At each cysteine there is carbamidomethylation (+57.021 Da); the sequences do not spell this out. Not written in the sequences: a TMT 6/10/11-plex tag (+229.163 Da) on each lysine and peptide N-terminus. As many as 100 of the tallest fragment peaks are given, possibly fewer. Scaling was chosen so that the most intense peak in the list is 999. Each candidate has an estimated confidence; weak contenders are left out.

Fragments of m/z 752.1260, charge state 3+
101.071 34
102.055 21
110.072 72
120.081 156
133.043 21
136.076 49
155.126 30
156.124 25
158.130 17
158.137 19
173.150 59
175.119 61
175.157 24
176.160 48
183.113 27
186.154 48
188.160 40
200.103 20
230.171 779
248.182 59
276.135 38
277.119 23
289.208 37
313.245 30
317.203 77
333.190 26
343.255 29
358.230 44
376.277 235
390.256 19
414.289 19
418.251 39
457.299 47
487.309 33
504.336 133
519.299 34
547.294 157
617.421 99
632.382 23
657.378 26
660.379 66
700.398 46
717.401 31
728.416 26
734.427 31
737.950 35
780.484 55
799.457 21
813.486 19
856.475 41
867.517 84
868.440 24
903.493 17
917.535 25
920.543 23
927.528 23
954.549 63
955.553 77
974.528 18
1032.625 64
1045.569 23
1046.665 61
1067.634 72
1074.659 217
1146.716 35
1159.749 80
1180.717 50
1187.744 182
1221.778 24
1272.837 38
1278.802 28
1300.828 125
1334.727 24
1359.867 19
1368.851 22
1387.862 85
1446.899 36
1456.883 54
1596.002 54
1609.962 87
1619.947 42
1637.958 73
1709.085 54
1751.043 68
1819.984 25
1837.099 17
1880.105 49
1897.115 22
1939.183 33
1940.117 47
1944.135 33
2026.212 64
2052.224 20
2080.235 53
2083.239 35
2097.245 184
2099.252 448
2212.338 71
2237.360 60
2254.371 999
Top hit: STEIGKLLSSYLQK
Confidence: confident
Molecular formula: C94[13C]12H179N20[15N]3O29; Matched intensity: 60%; Cleavages seen: 13 of 13; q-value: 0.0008; Species: Homo sapiens
Peak labels: {"imm Q": 101.071, "imm E": 102.055, "imm Y": 136.076, "whole tag": 230.171, "a1": 289.208, "b1": 317.203, "y1": 376.277, "a2": 390.256, "b2": 418.251, "y2-NH3": 487.309, "y2": 504.336, "a3": 519.299, "b3": 547.294, "y3": 617.421, "a4": 632.382, "b4": 660.379, "b5": 717.401, "b10^2": 737.950, "y4": 780.484, "y5": 867.517, "y6": 954.549, "a6": 1046.665, "y7": 1067.634, "b6": 1074.659, "a7": 1159.749, "y8": 1180.717, "b7": 1187.744, "a8": 1272.837, "b8": 1300.828, "a9": 1359.867, "b9": 1387.862, "b10-H2O": 1456.883, "a11": 1609.962, "b11-H2O": 1619.947, "b11": 1637.958, "b12": 1751.043, "prec": 2254.371}

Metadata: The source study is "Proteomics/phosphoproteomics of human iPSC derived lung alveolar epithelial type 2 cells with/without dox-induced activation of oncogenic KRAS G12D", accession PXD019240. The material is from Homo sapiens. Conditions of this sample: strain: iPSC line with NKX2-1 GFP and SFTPC tdTomato reporters; material: iPSC-derived alveolar epithelial type 2 cells; genotype: doxycycline-inducible KRAS G12D in AAVS1; extract: whole proteome; tmt mix: doxycycline vs vehicle. Protein digestion was performed with trypsin. The peptides were measured on Q Exactive HF-X. Fragments with a clear isotope pattern were recalculated as singly charged ions.